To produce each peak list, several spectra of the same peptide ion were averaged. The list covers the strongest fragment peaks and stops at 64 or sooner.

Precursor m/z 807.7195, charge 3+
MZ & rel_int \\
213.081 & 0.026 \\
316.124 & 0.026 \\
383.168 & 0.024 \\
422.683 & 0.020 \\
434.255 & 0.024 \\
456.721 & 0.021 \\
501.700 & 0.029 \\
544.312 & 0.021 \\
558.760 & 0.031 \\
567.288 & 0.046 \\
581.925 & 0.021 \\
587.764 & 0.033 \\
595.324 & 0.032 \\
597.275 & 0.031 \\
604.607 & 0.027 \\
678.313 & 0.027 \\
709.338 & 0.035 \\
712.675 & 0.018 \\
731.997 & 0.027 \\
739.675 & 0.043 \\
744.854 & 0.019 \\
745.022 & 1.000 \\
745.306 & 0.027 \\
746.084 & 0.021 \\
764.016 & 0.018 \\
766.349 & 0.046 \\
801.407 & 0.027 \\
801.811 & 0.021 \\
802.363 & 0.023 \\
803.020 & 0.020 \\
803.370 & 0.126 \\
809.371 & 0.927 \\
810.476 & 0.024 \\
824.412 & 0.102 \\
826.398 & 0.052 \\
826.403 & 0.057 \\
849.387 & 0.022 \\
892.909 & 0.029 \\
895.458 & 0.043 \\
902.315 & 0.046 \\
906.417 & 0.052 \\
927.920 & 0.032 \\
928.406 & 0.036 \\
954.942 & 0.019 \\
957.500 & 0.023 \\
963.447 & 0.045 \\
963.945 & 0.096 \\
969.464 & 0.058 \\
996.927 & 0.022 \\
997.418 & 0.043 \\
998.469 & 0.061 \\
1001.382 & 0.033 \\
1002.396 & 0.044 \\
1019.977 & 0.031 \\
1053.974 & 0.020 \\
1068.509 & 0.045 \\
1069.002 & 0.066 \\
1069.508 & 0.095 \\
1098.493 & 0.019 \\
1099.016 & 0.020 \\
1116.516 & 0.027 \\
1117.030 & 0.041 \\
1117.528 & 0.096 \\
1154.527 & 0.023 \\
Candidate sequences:
1. GMPPLAASTMYGYQGQSHQAGLR: 90%
Modified residues: none
Matched intensity: 37%
Bond coverage: 6 of 22
Order not shown by the fragments: G1-M2, L5-A6, A7-T9, M10-H18, Q19-R23
Assignments: 383.17 [b4]; 544.31 [y5]; 567.29 [b6]; 712.68 [y20^3]; 745.02 [y21^3]; 826.40 [b9]; 927.92 [y17^2]; 1019.98 [y19^2]; 1068.51 [y20^2]; 1069.00 [y20^2 isotope]; 1069.51 [y20^2 2nd isotope]; 1117.03 [y21^2]; 1117.53 [y21^2 isotope]

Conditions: The origin of the sample is Zea mays. Peptide fragmentation: CID.